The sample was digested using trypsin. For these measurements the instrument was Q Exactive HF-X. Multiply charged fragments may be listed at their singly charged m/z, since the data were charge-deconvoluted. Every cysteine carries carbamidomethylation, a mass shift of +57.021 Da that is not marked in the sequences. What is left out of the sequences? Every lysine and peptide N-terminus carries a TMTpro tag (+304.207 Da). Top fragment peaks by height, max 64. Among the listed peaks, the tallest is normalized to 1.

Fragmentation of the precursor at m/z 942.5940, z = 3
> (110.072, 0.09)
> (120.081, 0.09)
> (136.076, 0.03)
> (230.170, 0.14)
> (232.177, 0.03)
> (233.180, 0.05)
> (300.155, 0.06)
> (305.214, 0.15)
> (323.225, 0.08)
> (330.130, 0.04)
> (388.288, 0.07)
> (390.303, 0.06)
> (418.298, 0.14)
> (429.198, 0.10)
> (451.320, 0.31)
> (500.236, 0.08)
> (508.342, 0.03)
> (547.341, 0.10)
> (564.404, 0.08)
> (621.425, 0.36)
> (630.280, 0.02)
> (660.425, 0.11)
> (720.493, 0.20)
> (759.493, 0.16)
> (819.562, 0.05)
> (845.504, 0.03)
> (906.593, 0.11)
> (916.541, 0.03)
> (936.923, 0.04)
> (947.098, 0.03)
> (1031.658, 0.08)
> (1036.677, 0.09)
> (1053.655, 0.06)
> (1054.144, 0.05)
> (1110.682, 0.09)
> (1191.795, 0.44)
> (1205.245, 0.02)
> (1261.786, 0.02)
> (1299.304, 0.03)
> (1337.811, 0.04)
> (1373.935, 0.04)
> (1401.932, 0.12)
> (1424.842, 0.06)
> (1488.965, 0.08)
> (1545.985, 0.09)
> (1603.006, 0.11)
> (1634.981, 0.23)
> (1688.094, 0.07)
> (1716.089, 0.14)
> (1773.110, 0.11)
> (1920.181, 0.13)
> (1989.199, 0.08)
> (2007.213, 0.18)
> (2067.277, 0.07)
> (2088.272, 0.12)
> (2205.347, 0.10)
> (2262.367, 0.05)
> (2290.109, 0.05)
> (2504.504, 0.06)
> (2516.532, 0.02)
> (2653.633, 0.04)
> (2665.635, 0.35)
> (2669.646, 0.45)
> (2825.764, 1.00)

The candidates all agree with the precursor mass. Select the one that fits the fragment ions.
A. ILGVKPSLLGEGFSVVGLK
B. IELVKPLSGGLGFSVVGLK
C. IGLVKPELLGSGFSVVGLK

IELVKPLSGGLGFSVVGLK, choice B. Count of matched b and y ions: 15 for A, 27 for B and 15 for C.

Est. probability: 0.99
Explained peaks:
ion	m/z
imm(F)	120.081
tag ion	305.214
a1	390.303
b1	418.298
y1	451.320
b2	547.341
y2	564.404
y3	621.425
b3	660.425
y4	720.493
b4	759.493
y5	819.562
y6	906.593
precursor-NH3^3+	936.923
y7	1053.655
y8	1110.682
b5	1191.795
y11	1337.811
a7	1373.935
b7	1401.932
y12	1424.842
b8	1488.965
b9	1545.985
b10	1603.006
y14	1634.981
a11	1688.094
b11	1716.089
b12	1773.110
b13	1920.181
b14-H2O	1989.199
b14	2007.213
y15	2067.277
b15-H2O	2088.272
b16	2205.347
b17	2262.367
precursor	2825.764